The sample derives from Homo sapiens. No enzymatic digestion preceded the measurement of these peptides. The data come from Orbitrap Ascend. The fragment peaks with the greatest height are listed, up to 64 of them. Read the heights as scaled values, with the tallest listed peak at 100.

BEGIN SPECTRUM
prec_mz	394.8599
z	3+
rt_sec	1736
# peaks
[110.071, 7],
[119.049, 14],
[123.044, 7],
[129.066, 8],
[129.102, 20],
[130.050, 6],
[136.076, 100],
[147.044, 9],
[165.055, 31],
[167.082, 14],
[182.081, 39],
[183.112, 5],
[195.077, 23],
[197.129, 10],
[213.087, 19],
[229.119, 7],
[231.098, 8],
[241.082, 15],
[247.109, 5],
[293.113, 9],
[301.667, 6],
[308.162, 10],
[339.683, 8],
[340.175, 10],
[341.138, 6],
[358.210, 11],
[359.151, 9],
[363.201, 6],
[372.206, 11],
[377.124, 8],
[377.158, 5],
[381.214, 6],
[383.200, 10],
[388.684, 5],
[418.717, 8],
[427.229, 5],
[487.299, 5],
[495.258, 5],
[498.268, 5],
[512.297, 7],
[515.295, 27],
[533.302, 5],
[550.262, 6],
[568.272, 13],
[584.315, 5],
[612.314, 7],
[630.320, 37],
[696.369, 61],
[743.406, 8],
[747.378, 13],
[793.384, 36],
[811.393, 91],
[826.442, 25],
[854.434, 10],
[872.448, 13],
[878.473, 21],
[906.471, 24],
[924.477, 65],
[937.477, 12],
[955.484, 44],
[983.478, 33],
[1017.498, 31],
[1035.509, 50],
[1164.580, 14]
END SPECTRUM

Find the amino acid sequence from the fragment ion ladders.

The precursor sits at m/z 394.8599 with charge 3+, so the neutral mass is 1181.558 Da.

Take water plus a proton (19.018) as the start and read the y series from the C-terminus:
y1 182.081: +163.063 = Y
y 568.272: +386.191 = an unresolved gap
y 696.369: +128.097 = K
y 811.393: +115.024 = D
y 924.477: +113.084 = L/I
Gap between the last y ion and the whole peptide (MH+): 258.09 = a mass that would fit E + E

Putting the steps together: {258.09}LDK{386.191}Y. This is not a full sequence. Any L could be I.

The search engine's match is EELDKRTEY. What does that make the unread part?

The gap of 258.09 is EE, calculated 258.085.
The gap of 386.191 is RTE, calculated 386.191.
Whole peptide: calculated 1181.556 Da, measured 1181.558.

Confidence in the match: 0.99
Peak annotations: y1 182.08 | y4 568.27 | y5 696.37 | y6 811.39 | y7 924.48 | b7 872.45 | y2-H2O 293.11 | y4-H2O 550.26 | y5-H2O++ 339.68 | y5-NH3++ 340.18 | y6-H2O 793.38 | y7-H2O 906.47 | y8-H2O 1035.51 | b2-H2O 241.08 | b7-H2O 854.43 | b8-H2O 983.48 | a2 231.10 | internal LD 229.12 | internal KRTE 515.30 | Imm-Y 136.08